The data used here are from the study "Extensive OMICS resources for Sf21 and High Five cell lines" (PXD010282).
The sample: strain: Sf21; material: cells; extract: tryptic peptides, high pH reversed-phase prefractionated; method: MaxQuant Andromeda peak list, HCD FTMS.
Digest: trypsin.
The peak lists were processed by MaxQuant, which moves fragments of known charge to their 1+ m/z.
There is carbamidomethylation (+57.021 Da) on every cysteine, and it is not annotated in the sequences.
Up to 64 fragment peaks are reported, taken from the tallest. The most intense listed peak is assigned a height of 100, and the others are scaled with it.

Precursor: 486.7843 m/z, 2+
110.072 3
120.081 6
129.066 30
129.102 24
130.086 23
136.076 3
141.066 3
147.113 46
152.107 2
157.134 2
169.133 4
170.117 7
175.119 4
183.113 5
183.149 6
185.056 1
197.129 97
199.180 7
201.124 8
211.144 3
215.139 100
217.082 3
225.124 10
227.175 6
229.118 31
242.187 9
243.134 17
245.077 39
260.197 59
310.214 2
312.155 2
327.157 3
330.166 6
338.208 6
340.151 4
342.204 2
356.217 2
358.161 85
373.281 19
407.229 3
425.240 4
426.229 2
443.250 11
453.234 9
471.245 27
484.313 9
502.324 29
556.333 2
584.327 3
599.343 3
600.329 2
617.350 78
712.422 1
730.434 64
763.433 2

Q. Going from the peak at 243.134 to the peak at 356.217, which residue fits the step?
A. The residue mass of leucine or isoleucine (L/I) is 113.084, which matches the gap of 113.083.

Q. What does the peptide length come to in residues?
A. Peptide length = 8 residues.

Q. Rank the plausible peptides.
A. EILDEILK
Confidence in the match: 0.85
Other candidates: EILDEIIK, probability 0.15
These differ only by I and L, which have the same mass.

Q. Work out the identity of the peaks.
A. 129.102 [y1-H2O], 130.086 [y1-NH3], 147.113 [y1], 199.180 [int(IL-CO)], 201.124 [int(LD-CO)], 215.139 [a2], 217.082 [int(DE-CO)], 225.124 [b2-H2O], 227.175 [int(IL)], 229.118 [int(LD)], 242.187 [y2-H2O], 243.134 [b2], 245.077 [int(DE)], 260.197 [y2], 338.208 [b3-H2O], 340.151 [int(LDE-H2O)], 342.204 [int(ILD)], 356.217 [b3], 358.161 [int(LDE)], 373.281 [y3], 443.250 [a4], 453.234 [b4-H2O], 471.245 [b4], 484.313 [y4-H2O], 502.324 [y4], 599.343 [y5-H2O], 600.329 [y5-NH3], 617.350 [y5], 712.422 [y6-H2O], 730.434 [y6]

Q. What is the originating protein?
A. SFRICE_001102 (SFRICE_001102, A0A2H1VYF8, Spodoptera frugiperda), residues 1344 to 1351; it is shared, with other genes numbering 2.

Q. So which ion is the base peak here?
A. Identity of m/z 215.139: a2 - the first 2 residues (EI), charge 1+, minus CO.